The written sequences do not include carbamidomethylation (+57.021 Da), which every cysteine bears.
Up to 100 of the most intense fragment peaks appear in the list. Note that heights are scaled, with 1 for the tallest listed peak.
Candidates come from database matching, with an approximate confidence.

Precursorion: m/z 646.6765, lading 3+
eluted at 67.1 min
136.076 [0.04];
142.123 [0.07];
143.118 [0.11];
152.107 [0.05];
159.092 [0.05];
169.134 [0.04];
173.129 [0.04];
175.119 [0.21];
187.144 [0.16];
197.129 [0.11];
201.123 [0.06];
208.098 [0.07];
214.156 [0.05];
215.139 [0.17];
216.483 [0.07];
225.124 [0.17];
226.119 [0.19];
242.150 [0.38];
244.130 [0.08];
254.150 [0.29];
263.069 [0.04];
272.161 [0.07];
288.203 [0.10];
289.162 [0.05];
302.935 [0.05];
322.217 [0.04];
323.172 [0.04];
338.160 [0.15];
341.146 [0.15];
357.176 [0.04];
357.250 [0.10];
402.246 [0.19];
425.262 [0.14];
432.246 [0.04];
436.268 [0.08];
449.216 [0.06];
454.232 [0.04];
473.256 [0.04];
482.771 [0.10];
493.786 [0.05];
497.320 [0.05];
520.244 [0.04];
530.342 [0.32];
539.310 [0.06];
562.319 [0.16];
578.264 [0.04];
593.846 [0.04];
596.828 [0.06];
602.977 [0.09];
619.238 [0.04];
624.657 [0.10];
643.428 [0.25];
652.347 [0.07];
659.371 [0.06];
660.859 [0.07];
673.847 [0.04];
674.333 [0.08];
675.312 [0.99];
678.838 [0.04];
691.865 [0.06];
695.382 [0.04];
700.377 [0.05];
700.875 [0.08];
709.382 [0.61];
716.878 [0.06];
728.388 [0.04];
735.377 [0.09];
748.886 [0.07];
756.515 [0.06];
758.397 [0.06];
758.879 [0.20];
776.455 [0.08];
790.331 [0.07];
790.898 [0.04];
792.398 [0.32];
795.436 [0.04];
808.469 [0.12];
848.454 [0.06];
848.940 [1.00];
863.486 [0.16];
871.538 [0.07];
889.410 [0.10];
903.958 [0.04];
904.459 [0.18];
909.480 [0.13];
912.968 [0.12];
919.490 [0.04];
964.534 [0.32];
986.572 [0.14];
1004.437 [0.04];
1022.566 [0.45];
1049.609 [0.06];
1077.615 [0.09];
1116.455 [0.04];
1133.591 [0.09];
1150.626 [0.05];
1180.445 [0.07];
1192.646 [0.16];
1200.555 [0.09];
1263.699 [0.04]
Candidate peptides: no peptide assigned
Neutral mass: 1937.008 Da

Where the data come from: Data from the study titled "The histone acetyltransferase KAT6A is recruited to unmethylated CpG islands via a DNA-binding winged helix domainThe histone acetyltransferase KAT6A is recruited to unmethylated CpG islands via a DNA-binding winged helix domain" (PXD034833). The analysed material came from Homo sapiens. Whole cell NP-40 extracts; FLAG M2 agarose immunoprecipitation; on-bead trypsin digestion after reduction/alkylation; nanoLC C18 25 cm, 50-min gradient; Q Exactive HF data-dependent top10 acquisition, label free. Experimental condition: strain: HEK293; material: cells; extract: FLAG immunoprecipitation. The proteins underwent trypsin digestion. Measured on Q Exactive HF (HCD).